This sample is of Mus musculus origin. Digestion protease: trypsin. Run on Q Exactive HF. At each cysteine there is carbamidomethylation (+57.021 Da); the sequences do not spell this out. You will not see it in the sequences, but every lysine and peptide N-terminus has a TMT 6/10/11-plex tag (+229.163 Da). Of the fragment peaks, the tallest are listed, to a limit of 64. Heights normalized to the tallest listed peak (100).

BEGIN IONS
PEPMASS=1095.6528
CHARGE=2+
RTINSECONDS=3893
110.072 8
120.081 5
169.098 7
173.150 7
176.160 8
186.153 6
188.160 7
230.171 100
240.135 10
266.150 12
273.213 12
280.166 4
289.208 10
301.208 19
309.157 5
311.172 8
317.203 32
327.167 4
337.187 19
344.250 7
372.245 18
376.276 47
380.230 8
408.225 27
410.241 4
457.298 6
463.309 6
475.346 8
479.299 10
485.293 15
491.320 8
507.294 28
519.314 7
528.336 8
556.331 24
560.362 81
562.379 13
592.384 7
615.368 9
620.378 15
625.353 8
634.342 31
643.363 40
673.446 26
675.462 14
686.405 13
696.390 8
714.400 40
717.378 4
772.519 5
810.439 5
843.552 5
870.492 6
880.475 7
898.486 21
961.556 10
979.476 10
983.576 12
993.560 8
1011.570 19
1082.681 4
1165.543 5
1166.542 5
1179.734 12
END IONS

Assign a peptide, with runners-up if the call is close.
* SPAASAPSLPPAAAVLPSK (confident)

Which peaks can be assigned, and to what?
169.098  int PA
230.171  intact tag
240.135  int PAA
266.150  int PPA
289.208  a1
311.172  int PAAA
317.203  b1
327.167  int PAAS
337.187  int PPAA
376.276  y1
408.225  int PPAAA
410.241  int PAAAV
457.298  a3
463.309  y2
485.293  b3
507.294  int PPAAAV
528.336  a4
556.331  b4
560.362  y3
615.368  a5
625.353  b5-H2O
643.363  b5
673.446  y4
686.405  a6
696.390  b6-H2O
714.400  b6
772.519  y5
843.552  y6
870.492  a8
880.475  b8-H2O
898.486  b8
983.576  a9
993.560  b9-H2O
1011.570  b9
1082.681  y9
1179.734  y10
Likely also present: AAFDM(ox)FDADGGGDISVK, charge 2, m/z 1095.55; its peaks: b2 372.245, y2 475.346, b3 519.314, y3 562.379, b4 634.342, y4 675.462, y8 961.556